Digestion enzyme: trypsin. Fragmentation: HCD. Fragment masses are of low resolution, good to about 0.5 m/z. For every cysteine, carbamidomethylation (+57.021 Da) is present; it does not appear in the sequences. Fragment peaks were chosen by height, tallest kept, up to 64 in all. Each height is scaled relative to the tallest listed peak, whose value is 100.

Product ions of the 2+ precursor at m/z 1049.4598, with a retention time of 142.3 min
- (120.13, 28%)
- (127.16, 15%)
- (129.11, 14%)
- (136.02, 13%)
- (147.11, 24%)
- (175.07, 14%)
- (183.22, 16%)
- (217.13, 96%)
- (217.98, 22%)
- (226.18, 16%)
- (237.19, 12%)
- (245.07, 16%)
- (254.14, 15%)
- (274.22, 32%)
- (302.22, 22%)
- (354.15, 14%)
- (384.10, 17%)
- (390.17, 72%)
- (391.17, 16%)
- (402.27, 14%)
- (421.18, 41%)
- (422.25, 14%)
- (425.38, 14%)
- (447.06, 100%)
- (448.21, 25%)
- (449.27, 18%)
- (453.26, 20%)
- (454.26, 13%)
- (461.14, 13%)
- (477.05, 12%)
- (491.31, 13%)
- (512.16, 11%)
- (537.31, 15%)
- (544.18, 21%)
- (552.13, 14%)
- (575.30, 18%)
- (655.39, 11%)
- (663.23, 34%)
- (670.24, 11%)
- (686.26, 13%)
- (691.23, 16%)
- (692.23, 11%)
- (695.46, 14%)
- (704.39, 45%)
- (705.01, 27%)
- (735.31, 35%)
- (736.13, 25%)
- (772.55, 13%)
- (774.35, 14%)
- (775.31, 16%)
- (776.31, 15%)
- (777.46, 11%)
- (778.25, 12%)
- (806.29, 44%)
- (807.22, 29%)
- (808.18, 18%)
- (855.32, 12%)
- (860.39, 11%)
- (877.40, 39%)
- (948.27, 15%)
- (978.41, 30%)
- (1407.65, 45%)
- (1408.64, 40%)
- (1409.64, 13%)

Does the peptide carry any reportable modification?
Yes. What should be reported: cyclisation to pyroglutamate on the N-terminus.

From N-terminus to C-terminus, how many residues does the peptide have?
20 residues.

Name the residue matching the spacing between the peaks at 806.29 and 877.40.
They sit 71.11 apart, and that matches alanine (A) (residue mass 71.04).

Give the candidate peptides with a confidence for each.
[-17.0265]-QMFGPFPSSSATAACNATNR
Match confidence: secure
Alternatives: n/a

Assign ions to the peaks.
120.13	imm. F
175.07	y1+
390.17	y3+ or b3+
447.06	b4+
448.21	b4+ M+1
461.14	y4+
544.18	b5+
575.30	y5+
663.23	a6+
691.23	b6+
695.46	y14-H2O++
704.39	y14++
735.31	y6+
806.29	y7+
807.22	y7+ M+1
860.39	y8-NH3+
877.40	y8+
978.41	y9+
1407.65	y14+
1408.64	y14+ M+1

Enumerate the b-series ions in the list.
b4, b5 and b6.

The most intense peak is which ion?
The ion at m/z 447.06 is b4+, corresponding to the first 4 residues (QMFG), charge 1+.

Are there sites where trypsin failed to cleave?
Zero missed sites.

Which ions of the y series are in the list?
y1, y4, y5, y6, y7, y8, y9 and y14.